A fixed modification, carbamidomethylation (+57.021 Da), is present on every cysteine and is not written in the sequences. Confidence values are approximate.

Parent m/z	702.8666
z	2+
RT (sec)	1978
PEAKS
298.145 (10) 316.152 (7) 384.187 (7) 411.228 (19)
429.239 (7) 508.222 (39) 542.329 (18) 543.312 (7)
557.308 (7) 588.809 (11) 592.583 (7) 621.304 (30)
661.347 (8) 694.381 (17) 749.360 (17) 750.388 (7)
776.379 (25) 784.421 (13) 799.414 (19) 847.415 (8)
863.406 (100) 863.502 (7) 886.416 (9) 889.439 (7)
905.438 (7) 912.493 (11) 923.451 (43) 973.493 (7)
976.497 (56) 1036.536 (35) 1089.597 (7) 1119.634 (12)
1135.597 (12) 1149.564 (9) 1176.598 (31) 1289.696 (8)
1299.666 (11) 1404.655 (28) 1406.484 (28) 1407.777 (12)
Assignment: DISLLNQLGM[+15.9949]ER (firm, 99%)
Molecular formula: C58H101N17O21S
Explained intensity: 57%
Bonds covered: 8 of 11
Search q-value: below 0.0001
Observed mass: 1403.719 Da
Residues the ladder does not order: G9-R12
Matched peaks:
298.145	b3-H2O
316.152	b3
411.228	b4-H2O
429.239	b4
508.222	y4
542.329	b5
557.308	y5-CH4SO
588.809	y10^2+
621.304	y5
749.360	y6
784.421	b7
799.414	y7-CH4SO
863.406	y7
912.493	y8-CH4SO
976.497	y8
1089.597	y9
1176.598	y10
1289.696	y11

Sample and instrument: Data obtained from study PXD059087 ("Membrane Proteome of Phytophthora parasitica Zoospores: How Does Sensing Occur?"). The sample material stems from Phytophthora nicotianae. Sample conditions: material: zoospore flagella membrane fraction; time: zoospore stage; medium: V8 liquid medium, then 2% water agar for 7 days, zoospores released in water; extract: membrane-enriched (Mem-PER), SDS-PAGE gel band in-gel tryptic digest. The digest was prepared with trypsin. Instrument of acquisition: timsTOF Pro.